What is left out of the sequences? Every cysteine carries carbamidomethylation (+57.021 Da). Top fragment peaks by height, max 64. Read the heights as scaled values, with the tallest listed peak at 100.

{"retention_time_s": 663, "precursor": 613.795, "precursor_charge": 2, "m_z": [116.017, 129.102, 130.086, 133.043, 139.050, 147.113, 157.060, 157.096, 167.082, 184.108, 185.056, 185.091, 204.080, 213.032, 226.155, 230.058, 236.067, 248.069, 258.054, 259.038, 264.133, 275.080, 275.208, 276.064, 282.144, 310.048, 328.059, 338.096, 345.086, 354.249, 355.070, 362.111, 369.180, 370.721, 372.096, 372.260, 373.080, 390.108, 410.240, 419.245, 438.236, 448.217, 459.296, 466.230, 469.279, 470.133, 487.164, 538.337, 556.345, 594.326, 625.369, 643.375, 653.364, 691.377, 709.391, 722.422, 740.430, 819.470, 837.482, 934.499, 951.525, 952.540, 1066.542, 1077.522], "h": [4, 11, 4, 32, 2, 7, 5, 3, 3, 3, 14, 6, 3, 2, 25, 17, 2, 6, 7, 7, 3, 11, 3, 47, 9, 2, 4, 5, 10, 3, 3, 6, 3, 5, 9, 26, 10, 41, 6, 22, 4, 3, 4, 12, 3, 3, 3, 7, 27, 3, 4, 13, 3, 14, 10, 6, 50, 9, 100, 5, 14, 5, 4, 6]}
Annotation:
147.113 y1
275.208 y2
372.260 y3
459.296 y4
556.345 y5
643.375 y6
740.430 y7
370.721 y7++
837.482 y8
419.245 y8++
951.525 y9
276.064 b2
390.108 b3
487.164 b4
129.102 y1-H2O
130.086 y1-NH3
354.249 y3-H2O
538.337 y5-H2O
625.369 y6-H2O
722.422 y7-H2O
819.470 y8-H2O
410.240 y8-H2O++
934.499 y9-NH3
258.054 b2-H2O
372.096 b3-H2O
373.080 b3-NH3
470.133 b4-NH3
133.043 a1
248.069 a2
362.111 a3
157.096 internal PS-CO
167.082 internal PS-H2O
185.091 internal PS
226.155 internal PK
264.133 internal PPS-H2O
282.144 internal PPS
369.180 internal PSPS
466.230 internal PPSPS
594.326 internal PSPSPK
Candidates, best first:
1. CDNPPSPSPKK | 0.99
Chemical formula: C51H83N15O18S
Backbone bonds with an ion: 9 of 10
Measured neutral mass: 1225.575 Da

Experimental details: Experimental condition: run type: standard. Method used for fragmentation: HCD. These are synthetic peptides, not a digest.